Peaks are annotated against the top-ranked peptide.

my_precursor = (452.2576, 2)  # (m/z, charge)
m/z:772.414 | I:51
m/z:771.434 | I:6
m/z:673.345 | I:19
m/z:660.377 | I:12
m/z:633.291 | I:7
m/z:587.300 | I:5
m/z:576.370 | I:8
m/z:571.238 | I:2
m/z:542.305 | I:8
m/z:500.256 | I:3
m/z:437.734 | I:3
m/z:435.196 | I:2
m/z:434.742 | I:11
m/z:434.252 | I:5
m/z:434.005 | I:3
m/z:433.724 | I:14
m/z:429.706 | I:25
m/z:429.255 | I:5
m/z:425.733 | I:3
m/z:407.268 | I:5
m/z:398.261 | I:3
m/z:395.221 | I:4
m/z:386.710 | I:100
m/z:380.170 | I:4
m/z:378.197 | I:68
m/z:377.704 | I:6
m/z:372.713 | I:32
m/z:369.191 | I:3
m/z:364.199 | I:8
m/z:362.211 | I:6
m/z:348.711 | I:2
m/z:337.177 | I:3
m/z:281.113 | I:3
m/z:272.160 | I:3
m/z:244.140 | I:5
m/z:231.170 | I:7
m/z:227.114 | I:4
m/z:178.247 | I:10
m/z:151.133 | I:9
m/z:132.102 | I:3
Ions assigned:
| m/z | ion |
|---|---|
| 132.102 | y1 |
| 231.170 | y2 |
| 362.211 | y3 |
| 660.377 | y6 |
| 244.140 | b2 |
| 542.305 | b5 |
| 673.345 | b6 |
| 337.177 | b6(2+) |
| 772.414 | b7 |
| 386.710 | b7(2+) |
| 227.114 | b2-NH3 |
| 377.704 | b7-H2O(2+) |
| 378.197 | b7-NH3(2+) |
Possible identities: {"SRLGQMVL": "85%", "SRLANMVL": "10%"}
The evidence is split between these peptides.
Molecular formula: C38H70N12O11S | Monoisotopic mass: 902.5008 Da | Precursor error: -0.1 ppm | Bonds covered: 4 of 7 | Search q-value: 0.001 | Protein: Perilipin-3 (PLIN3, O60664) | Protein positions: 179-186 | Taxon: Homo sapiens | Order taken from the database: S1-R2, L3-Q5

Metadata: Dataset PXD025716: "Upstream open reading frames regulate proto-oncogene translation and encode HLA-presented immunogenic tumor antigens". In terms of species, the sample is from Homo sapiens. Conditions of this sample: material: CD34-enriched hematopoietic progenitor cells from mobilized blood; clinical group: benign (no hematological malignancy); extract: HLA class I peptides (W6/32 immunoaffinity); method: nano-LC-MS/MS, Orbitrap Fusion Lumos, CID, positive. No enzymatic digestion preceded the measurement of these peptides. Fragmentation was done with CID.